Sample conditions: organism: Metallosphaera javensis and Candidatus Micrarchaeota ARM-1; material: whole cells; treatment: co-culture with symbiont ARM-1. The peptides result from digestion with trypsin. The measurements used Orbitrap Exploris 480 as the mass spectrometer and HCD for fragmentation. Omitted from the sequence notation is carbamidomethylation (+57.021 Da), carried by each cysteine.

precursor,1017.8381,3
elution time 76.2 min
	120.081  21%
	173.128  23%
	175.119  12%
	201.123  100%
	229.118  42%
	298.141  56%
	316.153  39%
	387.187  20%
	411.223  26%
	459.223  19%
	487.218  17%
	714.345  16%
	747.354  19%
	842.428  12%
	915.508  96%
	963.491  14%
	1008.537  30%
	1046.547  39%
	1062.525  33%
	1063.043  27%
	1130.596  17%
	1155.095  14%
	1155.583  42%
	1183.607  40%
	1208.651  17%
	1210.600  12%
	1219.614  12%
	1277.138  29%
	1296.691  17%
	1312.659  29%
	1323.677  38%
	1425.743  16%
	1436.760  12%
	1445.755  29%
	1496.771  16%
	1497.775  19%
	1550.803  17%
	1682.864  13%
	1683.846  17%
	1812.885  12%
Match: DISLADQGQAQLEWAELHMPALMSIQR, probability 90%
Mods: none; Elemental formula: C132H211N37O42S2; Theoretical neutral mass: 3050.4954 Da; Error: -1.0 ppm; Backbone bonds with an ion: 10 of 26; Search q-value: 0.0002
Fragment assignments:
	120.081  21% = n/a
	173.128  23% = n/a
	175.119  12% = y1
	201.123  100% = a2
	229.118  42% = b2
	298.141  56% = b3-H2O
	316.153  39% = b3
	387.187  20% = int. SLAD
	411.223  26% = b4-H2O
	459.223  19% = n/a
	487.218  17% = n/a
	714.345  16% = n/a
	747.354  19% = n/a
	842.428  12% = n/a
	915.508  96% = y8
	963.491  14% = n/a
	1008.537  30% = n/a
	1046.547  39% = y9
	1062.525  33% = n/a
	1063.043  27% = n/a
	1130.596  17% = n/a
	1155.095  14% = n/a
	1155.583  42% = n/a
	1183.607  40% = y10
	1208.651  17% = n/a
	1210.600  12% = y21-NH3^2
	1219.614  12% = n/a
	1277.138  29% = n/a
	1296.691  17% = y11
	1312.659  29% = n/a
	1323.677  38% = n/a
	1425.743  16% = y12
	1436.760  12% = n/a
	1445.755  29% = n/a
	1496.771  16% = y13
	1497.775  19% = y13 iso1
	1550.803  17% = n/a
	1682.864  13% = y14
	1683.846  17% = n/a
	1812.885  12% = n/a